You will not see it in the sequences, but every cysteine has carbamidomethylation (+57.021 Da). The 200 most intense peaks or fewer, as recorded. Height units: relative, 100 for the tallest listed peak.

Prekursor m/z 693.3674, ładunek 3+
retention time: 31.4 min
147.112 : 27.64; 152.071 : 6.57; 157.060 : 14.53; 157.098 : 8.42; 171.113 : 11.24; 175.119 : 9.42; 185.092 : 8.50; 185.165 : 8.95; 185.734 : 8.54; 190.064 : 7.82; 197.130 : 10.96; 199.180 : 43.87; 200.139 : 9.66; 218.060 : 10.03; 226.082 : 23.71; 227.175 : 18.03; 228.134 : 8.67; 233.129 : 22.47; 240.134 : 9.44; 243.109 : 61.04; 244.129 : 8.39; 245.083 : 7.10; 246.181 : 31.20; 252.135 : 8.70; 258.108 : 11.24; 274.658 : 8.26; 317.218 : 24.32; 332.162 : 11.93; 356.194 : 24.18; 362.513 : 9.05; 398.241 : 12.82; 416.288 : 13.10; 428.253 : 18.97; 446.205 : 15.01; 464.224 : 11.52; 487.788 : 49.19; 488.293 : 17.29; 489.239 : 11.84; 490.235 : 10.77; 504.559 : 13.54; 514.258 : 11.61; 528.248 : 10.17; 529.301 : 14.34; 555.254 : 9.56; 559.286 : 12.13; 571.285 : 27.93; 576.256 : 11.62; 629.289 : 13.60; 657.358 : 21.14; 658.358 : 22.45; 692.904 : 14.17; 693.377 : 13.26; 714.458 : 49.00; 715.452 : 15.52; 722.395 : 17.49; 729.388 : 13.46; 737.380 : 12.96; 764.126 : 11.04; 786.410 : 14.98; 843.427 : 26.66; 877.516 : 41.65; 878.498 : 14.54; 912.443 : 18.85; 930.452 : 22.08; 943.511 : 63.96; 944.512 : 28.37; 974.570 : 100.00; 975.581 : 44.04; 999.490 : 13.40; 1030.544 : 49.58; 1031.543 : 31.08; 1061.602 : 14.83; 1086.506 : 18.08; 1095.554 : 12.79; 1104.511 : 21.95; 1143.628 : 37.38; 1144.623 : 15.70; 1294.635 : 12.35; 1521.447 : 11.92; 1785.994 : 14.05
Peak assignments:
147.11 y1 +K
246.18 y2 +V
317.22 y3 +A
416.29 y4 +V
714.46 y7 +ANI
877.52 y8 +Y
974.57 y9 +P
487.79 y9^2
1061.60 y10 +S
244.13 b2 +KD
428.25 b4 +AL
529.30 b5 +T
657.36 b6 +Q
786.41 b7 +E
843.43 b8 +G
930.45 b9 +S
1104.51 b11 +SS
912.44 b9-18
999.49 b10-18
1086.51 b11-18
332.16 internal-PYA
398.24 internal-ANIV
446.21 internal-PYAN
559.29 internal-PYANI
658.36 internal-PYANIV
488.29 y9^2 13C
975.58 y9 13C
Sequence: KDALTQEGSSSPYANIVAVK
Chance of being right: 0.99
Alternative assignments: n/a
PTMs: none
Elemental formula: C90H148N24O32
Precursor error: +5.4 ppm
Matched intensity: 43%
Backbone bonds with an ion: 15 of 19
Measured neutral mass: 2077.080 Da

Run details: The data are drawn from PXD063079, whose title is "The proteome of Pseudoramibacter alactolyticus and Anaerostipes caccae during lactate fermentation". Organisms in this study: Anaerostipes caccae and Pseudoramibacter alactolyticus. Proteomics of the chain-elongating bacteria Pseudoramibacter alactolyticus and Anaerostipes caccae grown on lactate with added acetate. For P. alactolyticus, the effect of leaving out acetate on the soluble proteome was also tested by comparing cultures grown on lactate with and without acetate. The sample: material: cells; time: mid-exponential phase. Proteolysis: trypsin. Peptides were fragmented with HCD and the spectra were recorded on Q Exactive.